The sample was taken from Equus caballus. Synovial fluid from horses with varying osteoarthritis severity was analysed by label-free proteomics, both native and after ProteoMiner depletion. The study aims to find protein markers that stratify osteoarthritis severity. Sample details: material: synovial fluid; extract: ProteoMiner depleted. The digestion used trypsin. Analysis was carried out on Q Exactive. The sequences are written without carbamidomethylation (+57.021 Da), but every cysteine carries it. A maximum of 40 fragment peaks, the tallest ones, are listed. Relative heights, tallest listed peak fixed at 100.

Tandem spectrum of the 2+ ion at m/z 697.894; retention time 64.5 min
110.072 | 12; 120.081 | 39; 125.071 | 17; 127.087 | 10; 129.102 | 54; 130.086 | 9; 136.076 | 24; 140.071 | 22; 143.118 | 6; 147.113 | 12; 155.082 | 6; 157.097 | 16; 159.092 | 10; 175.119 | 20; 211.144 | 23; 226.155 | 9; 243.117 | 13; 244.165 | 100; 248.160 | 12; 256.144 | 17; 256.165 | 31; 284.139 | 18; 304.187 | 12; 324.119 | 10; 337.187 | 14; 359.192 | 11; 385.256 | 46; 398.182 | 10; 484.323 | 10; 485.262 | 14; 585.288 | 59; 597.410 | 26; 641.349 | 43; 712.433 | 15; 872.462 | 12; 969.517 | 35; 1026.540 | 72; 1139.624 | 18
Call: VGVLGPCDLVPIR
ID confidence: very high
Mods: only the fixed ones
Formula: C62H107N17O17S
Monoisotopic mass: 1393.7752 Da
Intensity explained: 46%
Cleavages seen: 10 of 12
Source protein: Protein 4.2 (EPB42, F6ZDW1)
Protein positions: 365-377
Taxon: Equus caballus
Interpreted peaks: internal GP-CO (127.087); a2 (129.102); internal GP (155.082); b2 (157.097); y1 (175.119); internal PI (211.144); b3 (256.165); y3 (385.256); y4 (484.323); y8^2+ (485.262); y5 (597.410); y6 (712.433); y7 (872.462); y8 (969.517); y9 (1026.540); y10 (1139.624)